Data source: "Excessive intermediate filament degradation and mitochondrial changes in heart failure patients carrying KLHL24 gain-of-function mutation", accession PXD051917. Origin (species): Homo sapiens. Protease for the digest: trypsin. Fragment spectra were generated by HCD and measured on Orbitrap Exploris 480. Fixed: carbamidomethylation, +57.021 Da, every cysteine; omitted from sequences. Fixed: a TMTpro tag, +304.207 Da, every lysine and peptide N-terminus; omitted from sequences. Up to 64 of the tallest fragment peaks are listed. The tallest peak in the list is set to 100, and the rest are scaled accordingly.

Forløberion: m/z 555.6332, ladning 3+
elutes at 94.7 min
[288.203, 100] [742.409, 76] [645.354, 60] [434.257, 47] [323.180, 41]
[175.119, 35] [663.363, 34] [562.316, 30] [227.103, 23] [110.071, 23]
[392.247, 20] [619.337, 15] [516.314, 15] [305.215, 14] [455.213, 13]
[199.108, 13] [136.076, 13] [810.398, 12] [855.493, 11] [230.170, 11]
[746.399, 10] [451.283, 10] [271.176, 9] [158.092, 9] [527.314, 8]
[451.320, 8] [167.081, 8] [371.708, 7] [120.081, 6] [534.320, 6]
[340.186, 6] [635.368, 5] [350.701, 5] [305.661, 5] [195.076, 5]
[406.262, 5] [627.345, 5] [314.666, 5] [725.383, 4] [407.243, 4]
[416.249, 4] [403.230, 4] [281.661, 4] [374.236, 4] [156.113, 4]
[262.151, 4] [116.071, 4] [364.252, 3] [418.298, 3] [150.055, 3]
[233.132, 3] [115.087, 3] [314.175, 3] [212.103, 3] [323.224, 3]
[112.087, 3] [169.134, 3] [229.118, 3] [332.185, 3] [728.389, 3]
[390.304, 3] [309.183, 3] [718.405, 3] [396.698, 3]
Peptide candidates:
1) EQTM[Oxidation]LPELDLR (very strong)
Modified residues: oxidation on M4
Molecular formula: C65[13C]7H122N16[15N]2O24S
Calculated mass: 1663.8776 Da
Mass error: +0.1 ppm
Backbone bonds with an ion: 10 of 10
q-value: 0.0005
Taxon: Homo sapiens
Observed mass: 1663.878 Da
Order not shown by the fragments: none
Fragment matches:
[288.203, 100] [y2] [742.409, 76] [y6] [645.354, 60] [y5] [434.257, 47] [b1] [323.180, 41] [y5++]
[175.119, 35] [y1] [663.363, 34] [b3] [562.316, 30] [b2] [227.103, 23] [internal PE] [110.071, 23] [unknown]
[392.247, 20] [unknown] [619.337, 15] [unknown] [516.314, 15] [y4] [305.215, 14] [cleaved tag] [455.213, 13] [internal PELD]
[199.108, 13] [internal PE-CO] [136.076, 13] [unknown] [810.398, 12] [b4] [855.493, 11] [y7] [230.170, 11] [unknown]
[746.399, 10] [b4-CH4SO] [451.283, 10] [unknown] [271.176, 9] [y2-NH3] [158.092, 9] [y1-NH3] [527.314, 8] [unknown]
[451.320, 8] [unknown] [167.081, 8] [unknown] [371.708, 7] [y6++] [120.081, 6] [unknown] [534.320, 6] [a2]
[340.186, 6] [internal LPE] [635.368, 5] [a3] [350.701, 5] [unknown] [305.661, 5] [unknown] [195.076, 5] [unknown]
[406.262, 5] [a1] [627.345, 5] [y5-H2O] [314.666, 5] [y5-NH3++] [725.383, 4] [y6-NH3] [407.243, 4] [unknown]
[416.249, 4] [unknown] [403.230, 4] [y3] [281.661, 4] [unknown] [374.236, 4] [unknown] [156.113, 4] [unknown]
[262.151, 4] [unknown] [116.071, 4] [unknown] [364.252, 3] [unknown] [418.298, 3] [unknown] [150.055, 3] [unknown]
[233.132, 3] [unknown] [115.087, 3] [unknown] [314.175, 3] [y5-H2O++] [212.103, 3] [unknown] [323.224, 3] [unknown]
[112.087, 3] [imm(R-NH3)] [169.134, 3] [unknown] [229.118, 3] [internal LD] [332.185, 3] [unknown] [728.389, 3] [unknown]
[390.304, 3] [unknown] [309.183, 3] [unknown] [718.405, 3] [unknown] [396.698, 3] [unknown]